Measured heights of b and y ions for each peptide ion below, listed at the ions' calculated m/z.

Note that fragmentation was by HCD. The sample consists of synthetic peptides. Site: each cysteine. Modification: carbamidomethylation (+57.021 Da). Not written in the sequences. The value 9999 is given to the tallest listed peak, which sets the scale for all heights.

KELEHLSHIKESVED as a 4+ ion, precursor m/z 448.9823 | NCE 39
[134.045, 9999] = y1
[637.330, 1461] = b5
[487.756, 1305] = b8++
[544.298, 1002] = b9++
[258.145, 768] = b2
[974.505, 727] = b8
[500.271, 627] = b4
[371.229, 617] = b3
[319.169, 588] = b5++
[750.414, 519] = b6
[837.446, 413] = b7
[608.346, 411] = b10++
[1087.589, 367] = b9
[410.208, 326] = y7++
[477.925, 285] = b12+++
[263.087, 268] = y2

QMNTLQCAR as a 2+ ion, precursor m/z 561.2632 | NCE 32
[534.245, 9999] = y4
[862.420, 9213] = y7
[647.329, 5766] = y5
[406.187, 4628] = y3
[748.377, 3923] = y6
[175.119, 1664] = y1
[993.460, 1302] = y8
[246.156, 1197] = y2
[260.106, 1161] = b2
[374.149, 359] = b3
[324.168, 150] = y5++
[475.197, 149] = b4
[374.692, 138] = y6++
[588.281, 101] = b5
[267.626, 93] = y4++
[431.714, 75] = y7++

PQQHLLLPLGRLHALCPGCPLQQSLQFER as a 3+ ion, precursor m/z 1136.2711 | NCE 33
[1289.162, 9999] = y22++
[604.320, 7192] = b5
[354.177, 7045] = b3
[717.404, 5922] = b6
[226.119, 5781] = b2
[1402.247, 5214] = y24++
[830.488, 5122] = b7
[491.236, 4858] = b4
[1345.704, 4550] = y23++
[1245.659, 4082] = y10
[175.119, 3713] = y1
[1559.763, 3203] = y13
[1458.789, 3125] = y25++
[924.525, 1857] = b16++
[780.385, 1545] = y13++
[907.463, 1540] = y7
[1527.318, 1452] = y26++
[779.405, 1267] = y6
[451.230, 1133] = y3
[752.449, 1015] = b13++
[927.541, 1007] = b8
[1719.794, 915] = y14
[692.373, 817] = y5
[1462.711, 803] = y12
[1035.522, 764] = y8
[1184.094, 679] = y20++
[844.510, 657] = b15++
[787.968, 621] = b14++
[1081.577, 604] = b19++
[627.378, 590] = b11++
[579.289, 552] = y4

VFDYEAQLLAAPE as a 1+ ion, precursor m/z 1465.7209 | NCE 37
[362.171, 9999] = b3
[247.144, 3191] = b2
[245.113, 1986] = y2
[654.277, 1819] = b5
[725.314, 1658] = b6
[525.234, 1400] = b4
[853.373, 998] = b7
[966.457, 598] = b8